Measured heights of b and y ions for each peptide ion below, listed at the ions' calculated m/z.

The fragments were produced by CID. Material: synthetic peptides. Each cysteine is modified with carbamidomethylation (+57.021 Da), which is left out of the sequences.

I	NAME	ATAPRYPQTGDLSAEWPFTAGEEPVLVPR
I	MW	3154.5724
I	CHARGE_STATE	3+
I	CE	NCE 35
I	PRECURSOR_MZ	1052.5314
MZ        Abund     assignment
1744.829  0.26      b16
1726.880  0.04      y15
1597.837  0.10      y14
1558.750  0.21      b15
1492.251  0.03      y27 2+
1491.238  0.01      b28 2+
1456.733  0.02      y26 2+
1442.711  0.88      b27 2+
1429.707  0.08      b14
1411.758  1.00      y13
1393.177  0.52      b26 2+
1358.670  0.06      b13
1336.635  0.16      b25 2+
1330.156  0.03      y24 2+
1314.705  0.10      y12
1287.101  0.02      b24 2+
1271.638  0.09      b12
1248.624  0.05      y23 2+
1238.574  0.50      b23 2+
1200.098  0.02      y22 2+
1174.053  0.24      b22 2+
1167.637  0.22      y11
1158.554  0.06      b11
1109.532  0.11      b21 2+
1085.544  0.03      y20 2+
1081.021  0.38      b20 2+
1066.589  0.29      y10
1043.527  0.03      b10
999.520   0.02      y18 2+
995.552   0.90      y9
994.979   0.08      b18 2+
986.505   0.14      b9
942.978   0.02      y17 2+
938.531   0.15      y8
921.444   0.11      b17 2+
899.462   0.04      y16 2+
885.458   0.06      b8
872.918   0.78      b16 2+
863.944   0.52      y15 2+
809.488   0.27      y7
799.422   0.45      y14 2+
779.878   0.23      b15 2+
757.399   0.02      b7
715.357   0.04      b14 2+
706.383   0.49      y13 2+
680.445   0.47      y6
679.839   0.01      b13 2+
660.346   0.06      b6
584.322   0.01      y11 2+
583.393   0.02      y5
497.283   0.02      b5
484.324   0.06      y4
371.240   0.11      y3

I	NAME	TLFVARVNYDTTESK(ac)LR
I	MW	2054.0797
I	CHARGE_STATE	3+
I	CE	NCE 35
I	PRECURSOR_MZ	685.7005
MZ        Abund     assignment
1280.663  0.01      b11
1179.616  0.02      b10
1154.569  0.01      y9
1064.589  0.03      b9
991.505   0.04      y8
977.523   0.01      y16 2+
940.991   0.10      b16 2+
920.981   1.00      y15 2+
901.525   0.05      b8
884.449   0.13      b15 2+
876.479   0.10      y7
847.447   0.21      y14 2+
799.396   0.08      b14 2+
797.913   0.18      y13 2+
787.482   0.04      b7
775.431   0.10      y6
762.394   0.05      y12 2+
755.880   0.09      b13 2+
674.383   0.28      y5
640.835   0.10      b11 2+
634.810   0.03      y10 2+
590.311   0.07      b10 2+
577.788   0.03      y9 2+
545.341   0.17      y4
532.798   0.03      b9 2+
532.313   0.04      b5
496.256   0.03      y8 2+
461.276   0.03      b4
458.309   0.09      y3
451.266   0.02      b8 2+
438.743   0.03      y7 2+
388.219   0.02      y6 2+
362.207   0.04      b3
288.203   0.05      y2
215.139   0.04      b2

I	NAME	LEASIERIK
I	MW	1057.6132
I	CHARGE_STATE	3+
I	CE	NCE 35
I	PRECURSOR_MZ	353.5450
MZ        Abund     assignment
545.341   0.01      y4
473.272   0.45      y8 2+
416.298   0.01      y3
408.751   1.00      y7 2+
400.219   0.13      b7 2+
373.232   0.03      y6 2+
329.716   0.01      y5 2+
243.134   0.11      b2

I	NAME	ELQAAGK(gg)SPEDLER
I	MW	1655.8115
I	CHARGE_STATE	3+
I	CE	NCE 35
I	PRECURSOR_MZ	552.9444
MZ        Abund     assignment
899.458   0.02      b8
845.400   0.10      y7
812.426   0.03      b7
764.392   0.01      y13 2+
758.368   0.23      y6
707.850   0.15      y12 2+
661.315   0.04      y5
643.820   0.51      y11 2+
608.302   0.53      y10 2+
572.783   1.00      y9 2+
570.288   0.02      b6
544.273   0.13      y8 2+
532.273   0.09      y4
513.267   0.06      b5
450.233   0.02      b8 2+
442.230   0.04      b4
423.204   0.45      y7 2+
417.246   0.03      y3
379.688   0.53      y6 2+
371.193   0.05      b3
304.162   0.01      y2
243.134   0.04      b2

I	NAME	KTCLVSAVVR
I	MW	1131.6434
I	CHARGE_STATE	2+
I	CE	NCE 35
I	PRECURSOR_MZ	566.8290
MZ        Abund     assignment
1004.556  1.00      y9
958.539   0.14      b9
903.508   0.71      y8
859.471   0.07      b8
760.402   0.04      b7
743.477   0.39      y7
689.365   0.03      b6
630.393   0.49      y6
602.333   0.12      b5
531.325   0.58      y5
503.265   0.17      b4
452.258   0.07      y8 2+
444.293   0.13      y4
430.239   0.01      b8 2+
390.181   0.04      b3
373.256   0.14      y3
372.242   0.03      y7 2+
274.187   0.09      y2
230.150   0.07      b2
175.119   0.09      y1

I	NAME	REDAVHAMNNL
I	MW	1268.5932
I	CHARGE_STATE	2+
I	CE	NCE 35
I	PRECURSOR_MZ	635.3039
MZ        Abund     assignment
1024.463  0.03      b9
910.420   0.16      b8
869.430   0.05      y8
798.393   0.02      y7
779.379   0.19      b7
708.342   0.29      b6
699.324   0.18      y6
571.283   0.47      b5
569.757   1.00      b10 2+
562.265   0.08      y5
512.735   0.26      b9 2+
491.228   0.06      y4
472.215   0.04      b4
455.714   0.07      b8 2+
401.178   0.08      b3
390.193   0.13      b7 2+
360.188   0.05      y3
354.675   0.07      b6 2+
246.145   0.03      y2

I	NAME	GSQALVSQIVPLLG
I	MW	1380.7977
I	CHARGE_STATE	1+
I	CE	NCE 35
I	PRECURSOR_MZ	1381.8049
MZ        Abund     assignment
1306.773  1.00      b13
1193.689  0.20      b12
1080.605  0.02      b11
983.552   0.84      b10
884.484   0.22      b9
826.503   0.03      y8
771.400   0.04      b8
643.341   0.02      b7
556.309   0.04      b6

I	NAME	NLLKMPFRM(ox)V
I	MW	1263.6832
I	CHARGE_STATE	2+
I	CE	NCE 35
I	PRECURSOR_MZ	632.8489
MZ        Abund     assignment
1037.563  0.06      y8
1000.576  0.02      b8
924.479   0.23      y7
796.384   0.41      y6
697.407   0.01      b6
665.344   0.47      y5
600.354   1.00      b5
575.827   0.06      y9 2+
574.309   0.07      b9 2+
568.291   0.02      y4
519.285   0.18      y8 2+
500.792   0.03      b8 2+
469.313   0.09      b4
462.743   0.09      y7 2+
422.741   0.31      b7 2+
421.223   0.02      y3
341.218   0.24      b3
228.134   0.06      b2

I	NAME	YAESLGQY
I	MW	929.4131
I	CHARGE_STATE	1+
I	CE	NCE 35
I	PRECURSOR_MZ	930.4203
MZ        Abund     assignment
767.357   0.03      y7
749.346   1.00      b7
696.320   0.21      y6
621.288   0.17      b6
567.277   0.21      y5
564.266   0.38      b5
480.245   0.13      y4
451.182   0.05      b4
367.161   0.05      y3
364.150   0.12      b3
310.140   0.04      y2